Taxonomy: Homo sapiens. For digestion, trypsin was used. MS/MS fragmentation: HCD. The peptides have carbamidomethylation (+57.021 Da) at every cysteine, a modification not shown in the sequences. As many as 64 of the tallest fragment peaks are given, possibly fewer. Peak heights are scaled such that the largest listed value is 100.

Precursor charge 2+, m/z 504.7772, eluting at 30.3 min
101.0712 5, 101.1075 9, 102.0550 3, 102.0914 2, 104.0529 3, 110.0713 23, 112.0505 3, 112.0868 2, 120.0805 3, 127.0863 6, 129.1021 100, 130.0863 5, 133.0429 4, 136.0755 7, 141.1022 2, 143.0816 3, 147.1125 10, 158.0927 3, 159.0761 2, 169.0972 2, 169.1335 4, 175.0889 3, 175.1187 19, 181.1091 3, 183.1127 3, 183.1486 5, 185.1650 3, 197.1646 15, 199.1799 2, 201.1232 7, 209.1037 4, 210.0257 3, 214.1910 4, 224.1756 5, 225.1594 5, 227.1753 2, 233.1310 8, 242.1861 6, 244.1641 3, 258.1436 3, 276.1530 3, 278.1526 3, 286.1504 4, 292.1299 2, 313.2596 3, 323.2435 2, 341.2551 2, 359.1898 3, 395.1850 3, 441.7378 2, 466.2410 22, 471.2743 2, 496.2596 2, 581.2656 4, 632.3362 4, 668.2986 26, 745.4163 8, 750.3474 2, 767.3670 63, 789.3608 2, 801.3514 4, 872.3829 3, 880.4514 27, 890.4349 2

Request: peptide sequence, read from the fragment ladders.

With m/z 504.7772 and charge 2+, the precursor has a neutral mass of 1007.540 Da.

y ions: C-terminus first, starting mass water plus a proton (19.018):
y1 175.1187: +156.1009 = R
y3 466.2410: +291.1223 = perhaps Q + Y (order unknown)
y4 581.2656: +115.0246 = D
y5 668.2986: +87.0330 = S
y6 767.3670: +99.0684 = V
y7 880.4514: +113.0844 = L/I
The last y ion falls 128.10 short of MH+, which corresponds to K

b series, reading in from the N-terminus, initial value a proton (1.007):
b2 242.1861: +241.1788 = perhaps K + L/I (order unknown)
b3 341.2551: +99.0690 = V

The steps fix KLVSD(291.1223 Da)R, where a mass stands for residues that they leave open. Read L as L or I.

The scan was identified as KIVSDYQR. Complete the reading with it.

Gap 291.1223 -> YQ (291.122)
Total: 1007.540 Da calculated, 1007.540 Da from the precursor.

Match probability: 99%
Peak labels:
  101.0712 imm Q
  101.1075 a1
  112.0868 imm R-NH3
  136.0755 imm Y
  158.0927 y1-NH3
  175.1187 y1
  214.1910 a2
  224.1756 b2-H2O
  225.1594 b2-NH3
  242.1861 b2
  286.1504 y2-NH3
  292.1299 int. YQ
  313.2596 a3
  323.2435 b3-H2O
  341.2551 b3
  466.2410 y3
  496.2596 p-NH3 2+
  581.2656 y4
  668.2986 y5
  750.3474 y6-NH3
  767.3670 y6
  880.4514 y7